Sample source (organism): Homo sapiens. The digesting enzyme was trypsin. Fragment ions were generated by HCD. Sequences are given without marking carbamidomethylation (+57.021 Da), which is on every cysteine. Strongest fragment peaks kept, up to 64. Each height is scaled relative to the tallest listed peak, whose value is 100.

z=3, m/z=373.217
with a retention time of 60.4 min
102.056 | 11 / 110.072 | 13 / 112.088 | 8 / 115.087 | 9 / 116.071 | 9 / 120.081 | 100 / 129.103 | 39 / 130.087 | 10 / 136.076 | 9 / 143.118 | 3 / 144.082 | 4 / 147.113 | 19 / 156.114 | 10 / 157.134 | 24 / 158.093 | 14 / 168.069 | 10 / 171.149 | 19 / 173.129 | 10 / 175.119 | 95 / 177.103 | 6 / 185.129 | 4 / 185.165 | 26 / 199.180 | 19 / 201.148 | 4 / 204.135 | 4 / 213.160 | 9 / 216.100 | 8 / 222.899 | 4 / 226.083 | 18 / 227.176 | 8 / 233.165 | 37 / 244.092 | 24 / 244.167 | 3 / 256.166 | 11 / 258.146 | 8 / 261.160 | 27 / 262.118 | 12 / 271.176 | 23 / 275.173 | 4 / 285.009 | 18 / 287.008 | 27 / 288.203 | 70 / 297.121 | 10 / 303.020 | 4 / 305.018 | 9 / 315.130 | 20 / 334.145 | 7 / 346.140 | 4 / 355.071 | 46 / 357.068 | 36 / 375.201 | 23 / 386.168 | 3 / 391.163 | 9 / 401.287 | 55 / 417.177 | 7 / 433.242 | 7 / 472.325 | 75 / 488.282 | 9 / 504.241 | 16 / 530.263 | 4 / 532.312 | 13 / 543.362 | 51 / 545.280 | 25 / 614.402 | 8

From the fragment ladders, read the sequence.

Neutral mass 1116.629 Da (precursor m/z 373.217, 3+).

y ions read from the C-terminal end; the starting point is water plus a proton (19.018):
y1 175.119: +156.101 = R
y2 288.203: +113.084 = L/I
y3 401.287: +113.084 = L/I
y4 472.325: +71.038 = A
y5 543.362: +71.037 = A
y6 614.402: +71.040 = A
Step from the final y ion to the whole peptide (MH+): 503.23 = a stretch of undetermined residues

b series from the N-terminal end, starting value H+ (1.007):
b2 261.160: +260.153 = a gap (could be F + L/I, in either order)
b3 375.201: +114.041 = N
b4 504.241: +129.040 = E

Result: (260.153 Da)NEAAALLR, incomplete where a mass is shown. I and L are not distinguished.

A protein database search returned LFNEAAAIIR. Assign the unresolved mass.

LF weighs 260.152, for the gap of 260.153.
The peptide's calculated mass is 1116.629 Da.

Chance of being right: 99%
Peak identities: 102.056 is imm E | 112.088 is imm R-NH3 | 120.081 is imm F | 157.134 is internal AI-CO | 158.093 is y1-NH3 | 175.119 is y1 | 185.129 is internal AI | 199.180 is internal II-CO | 201.148 is y3^2 | 216.100 is internal NE-CO | 226.083 is internal NE-H2O | 227.176 is internal II | 233.165 is a2 | 244.092 is internal NE | 256.166 is internal AAI | 261.160 is b2 | 262.118 is internal FN | 271.176 is y2-NH3 | 288.203 is y2 | 297.121 is internal NEA-H2O | 315.130 is internal NEA | 375.201 is b3 | 386.168 is internal NEAA | 391.163 is internal FNE | 401.287 is y3 | 472.325 is y4 | 504.241 is b4 | 543.362 is y5 | 614.402 is y6